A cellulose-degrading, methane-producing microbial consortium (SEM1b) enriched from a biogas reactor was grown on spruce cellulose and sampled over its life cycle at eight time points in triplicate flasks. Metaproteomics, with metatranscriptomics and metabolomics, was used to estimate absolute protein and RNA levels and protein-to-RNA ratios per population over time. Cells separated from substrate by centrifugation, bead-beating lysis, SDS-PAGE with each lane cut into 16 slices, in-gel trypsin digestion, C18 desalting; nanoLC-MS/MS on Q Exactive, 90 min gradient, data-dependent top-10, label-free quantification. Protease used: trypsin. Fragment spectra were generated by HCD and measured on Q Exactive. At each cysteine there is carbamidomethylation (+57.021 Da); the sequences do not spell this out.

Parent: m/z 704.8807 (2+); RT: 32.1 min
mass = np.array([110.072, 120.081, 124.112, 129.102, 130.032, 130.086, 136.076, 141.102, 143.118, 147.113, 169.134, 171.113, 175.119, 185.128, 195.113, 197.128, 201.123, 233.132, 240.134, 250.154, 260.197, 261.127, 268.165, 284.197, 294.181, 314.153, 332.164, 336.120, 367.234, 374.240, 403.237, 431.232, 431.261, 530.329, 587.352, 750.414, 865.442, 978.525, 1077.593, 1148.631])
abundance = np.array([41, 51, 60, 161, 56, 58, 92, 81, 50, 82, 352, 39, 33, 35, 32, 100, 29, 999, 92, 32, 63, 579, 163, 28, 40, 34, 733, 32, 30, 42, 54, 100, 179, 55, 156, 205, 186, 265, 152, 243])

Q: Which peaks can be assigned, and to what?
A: 147.113 -> y1 +K, 260.197 -> y2 +L, 374.240 -> y3 +N, 431.261 -> y4 +G, 530.329 -> y5 +V, 587.352 -> y6 +G, 294.181 -> y6++, 750.414 -> y7 +Y, 865.442 -> y8 +D, 978.525 -> y9 +I, 1077.593 -> y10 +V, 1148.631 -> y11 +A, 261.127 -> b2 +M(ox)I, 332.164 -> b3 +A, 431.232 -> b4 +V, 129.102 -> y1-H2O, 130.086 -> y1-NH3, 197.128 -> b2-CH4SO, 268.165 -> b3-CH4SO, 314.153 -> b3-H2O, 367.234 -> b4-CH4SO, 233.132 -> a2, 403.237 -> a4, 143.118 -> int(AV-CO), 171.113 -> int(AV), 185.128 -> int(IA), 284.197 -> int(IAV), 336.120 -> int(DYG), 136.076 -> immonium Y

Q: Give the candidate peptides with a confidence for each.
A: M(ox)IAVIDYGVGNLK, 0.99